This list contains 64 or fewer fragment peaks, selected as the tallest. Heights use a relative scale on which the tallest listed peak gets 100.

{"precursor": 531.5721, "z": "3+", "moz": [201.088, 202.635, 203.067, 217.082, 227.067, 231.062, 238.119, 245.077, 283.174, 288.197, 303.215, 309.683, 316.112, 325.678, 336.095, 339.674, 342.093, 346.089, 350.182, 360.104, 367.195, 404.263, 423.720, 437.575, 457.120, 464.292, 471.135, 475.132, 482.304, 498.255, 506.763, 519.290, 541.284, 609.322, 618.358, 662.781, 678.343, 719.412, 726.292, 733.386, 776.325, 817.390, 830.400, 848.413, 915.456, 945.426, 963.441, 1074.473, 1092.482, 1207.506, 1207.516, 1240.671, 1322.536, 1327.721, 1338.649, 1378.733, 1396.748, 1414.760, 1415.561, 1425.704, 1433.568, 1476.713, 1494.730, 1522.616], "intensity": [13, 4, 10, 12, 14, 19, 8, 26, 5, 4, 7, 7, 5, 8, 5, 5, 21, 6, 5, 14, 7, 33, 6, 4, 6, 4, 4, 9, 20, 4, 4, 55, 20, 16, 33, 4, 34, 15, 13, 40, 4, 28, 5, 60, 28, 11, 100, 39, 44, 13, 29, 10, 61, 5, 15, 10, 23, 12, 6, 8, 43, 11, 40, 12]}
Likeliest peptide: S[+79.9663]PR[+6.0201]PDHPGT[+79.9663]PPHK[+4.0251]
Probability: 99%
Competing matches: n/a
PTMs: phosphorylation on S1, a heavy SILAC label on R3, phosphorylation on T9 and a SILAC label on K13
Molecular formula: C56[13C]6H93[2H]4N21O24P2
Monoisotopic mass: 1591.6943 Da
Mass error: +0.1 ppm
Matched intensity: 13%
Bond coverage: 4 of 12
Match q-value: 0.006
From protein: Wee1-like protein kinase (WEE1, P30291)
Identified fragments:
  283.17 y_5-H3PO4 2+
  288.20 y_2
  339.67 b_6-H3PO4 2+
  464.29 y_4-H2O
  482.30 y_4
  541.28 b_5-H3PO4
  678.34 b_6-H3PO4
  719.41 y_7-H3PO4
  776.33 b_6
  817.39 y_7
  1327.72 y_12-H3PO4
  1425.70 y_12

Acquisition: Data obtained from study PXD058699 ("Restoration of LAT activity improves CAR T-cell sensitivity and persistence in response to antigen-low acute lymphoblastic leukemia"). Organism of origin: Homo sapiens. For digestion, trypsin was used. Acquired on Q Exactive HF-X. The software merged each recognised isotope cluster into one peak at charge 1.